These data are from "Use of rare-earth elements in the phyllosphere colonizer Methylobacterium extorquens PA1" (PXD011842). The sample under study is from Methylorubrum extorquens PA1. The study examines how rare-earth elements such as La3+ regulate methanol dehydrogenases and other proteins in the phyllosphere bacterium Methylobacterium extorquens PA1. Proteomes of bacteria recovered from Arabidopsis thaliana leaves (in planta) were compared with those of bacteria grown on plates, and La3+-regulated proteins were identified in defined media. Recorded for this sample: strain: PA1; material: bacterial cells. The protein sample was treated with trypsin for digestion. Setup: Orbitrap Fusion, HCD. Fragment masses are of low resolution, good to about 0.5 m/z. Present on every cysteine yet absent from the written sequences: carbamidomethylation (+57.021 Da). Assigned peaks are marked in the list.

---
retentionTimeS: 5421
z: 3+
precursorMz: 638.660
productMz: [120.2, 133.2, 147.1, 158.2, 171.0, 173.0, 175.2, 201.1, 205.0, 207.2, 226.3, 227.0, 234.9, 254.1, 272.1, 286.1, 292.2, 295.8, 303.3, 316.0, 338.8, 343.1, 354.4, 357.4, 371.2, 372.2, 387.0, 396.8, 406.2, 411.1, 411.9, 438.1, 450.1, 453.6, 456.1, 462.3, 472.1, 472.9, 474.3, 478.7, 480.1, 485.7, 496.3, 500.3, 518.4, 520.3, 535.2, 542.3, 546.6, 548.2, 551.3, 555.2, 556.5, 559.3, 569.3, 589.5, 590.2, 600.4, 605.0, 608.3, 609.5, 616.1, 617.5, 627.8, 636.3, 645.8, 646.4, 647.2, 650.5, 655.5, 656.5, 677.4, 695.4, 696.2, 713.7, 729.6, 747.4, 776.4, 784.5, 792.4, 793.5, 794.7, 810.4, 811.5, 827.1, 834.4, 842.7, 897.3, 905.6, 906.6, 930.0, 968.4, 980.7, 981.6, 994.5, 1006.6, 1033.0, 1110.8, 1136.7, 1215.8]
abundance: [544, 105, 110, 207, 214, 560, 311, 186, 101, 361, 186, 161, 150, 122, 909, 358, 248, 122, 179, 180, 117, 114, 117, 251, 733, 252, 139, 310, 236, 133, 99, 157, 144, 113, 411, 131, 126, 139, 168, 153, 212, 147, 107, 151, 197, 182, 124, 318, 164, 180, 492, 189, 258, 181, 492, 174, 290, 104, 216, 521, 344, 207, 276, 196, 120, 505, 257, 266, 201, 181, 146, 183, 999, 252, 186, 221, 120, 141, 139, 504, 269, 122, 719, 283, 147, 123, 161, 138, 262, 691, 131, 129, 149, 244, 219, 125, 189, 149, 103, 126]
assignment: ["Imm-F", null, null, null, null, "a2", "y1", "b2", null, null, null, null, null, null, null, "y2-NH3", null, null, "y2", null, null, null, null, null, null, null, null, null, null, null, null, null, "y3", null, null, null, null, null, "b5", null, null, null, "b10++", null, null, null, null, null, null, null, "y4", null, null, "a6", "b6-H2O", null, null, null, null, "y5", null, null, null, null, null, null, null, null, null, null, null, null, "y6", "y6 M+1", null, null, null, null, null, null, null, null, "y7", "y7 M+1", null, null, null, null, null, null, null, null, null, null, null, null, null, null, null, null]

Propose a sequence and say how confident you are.
LSDGTLLSFGLDSGTFQR, very high

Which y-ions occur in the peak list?
y1, y2, y3, y4, y5, y6 and y7.

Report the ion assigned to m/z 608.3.
The ion y5 gives the peak at m/z 608.3; it corresponds to the last 5 residues (GTFQR), charge 1+.

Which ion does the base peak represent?
mz=695.4; ion=y6; description=the last 6 residues (SGTFQR), charge 1+

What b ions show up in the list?
b2, b5 and b10.